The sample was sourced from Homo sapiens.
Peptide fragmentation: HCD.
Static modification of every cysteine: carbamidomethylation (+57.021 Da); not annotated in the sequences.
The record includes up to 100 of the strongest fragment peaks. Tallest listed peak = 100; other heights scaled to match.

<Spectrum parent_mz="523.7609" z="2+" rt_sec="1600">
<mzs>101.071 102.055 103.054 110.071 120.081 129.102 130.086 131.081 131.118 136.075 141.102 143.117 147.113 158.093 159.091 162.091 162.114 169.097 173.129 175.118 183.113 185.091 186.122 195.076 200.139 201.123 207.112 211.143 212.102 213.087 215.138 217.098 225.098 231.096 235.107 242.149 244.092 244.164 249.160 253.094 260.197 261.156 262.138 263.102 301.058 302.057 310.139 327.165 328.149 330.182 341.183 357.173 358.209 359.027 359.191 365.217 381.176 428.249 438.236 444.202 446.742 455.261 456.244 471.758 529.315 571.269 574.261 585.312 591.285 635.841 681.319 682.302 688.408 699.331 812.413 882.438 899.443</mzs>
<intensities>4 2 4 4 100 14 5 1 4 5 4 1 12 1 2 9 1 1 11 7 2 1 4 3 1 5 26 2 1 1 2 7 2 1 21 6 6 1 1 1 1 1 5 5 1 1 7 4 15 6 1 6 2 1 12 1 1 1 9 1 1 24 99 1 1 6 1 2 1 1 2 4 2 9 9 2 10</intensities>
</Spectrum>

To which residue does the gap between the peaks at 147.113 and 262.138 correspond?
The step is 115.025; asparagine (N) with deamidation has residue mass 115.027 and matches it.

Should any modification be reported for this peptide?
Yes, record deamidation on N8.

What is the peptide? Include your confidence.
FSLQDPPN(+0.98)K (0.99)

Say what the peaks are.
147.113 → y1
262.138 → y2
359.191 → y3
456.244 → y4
571.269 → y5
699.331 → y6
812.413 → y7
899.443 → y8
235.107 → b2
129.102 → y1-18
130.086 → y1-17
341.183 → y3-18
438.236 → y4-18
681.319 → y6-18
682.302 → y6-17
217.098 → b2-18
330.182 → b3-18
207.112 → a2
173.129 → internal-SL-28
183.113 → internal-SL-18
185.091 → internal-DP-28
201.123 → internal-SL
213.087 → internal-DP
242.149 → internal-LQ
244.092 → internal-QD
310.139 → internal-DPP
357.173 → internal-LQD
101.071 → immonium Q
120.081 → immonium F

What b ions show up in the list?
b2.

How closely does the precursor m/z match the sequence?
Calculation gives m/z 523.7613, hence an error of -0.7 ppm.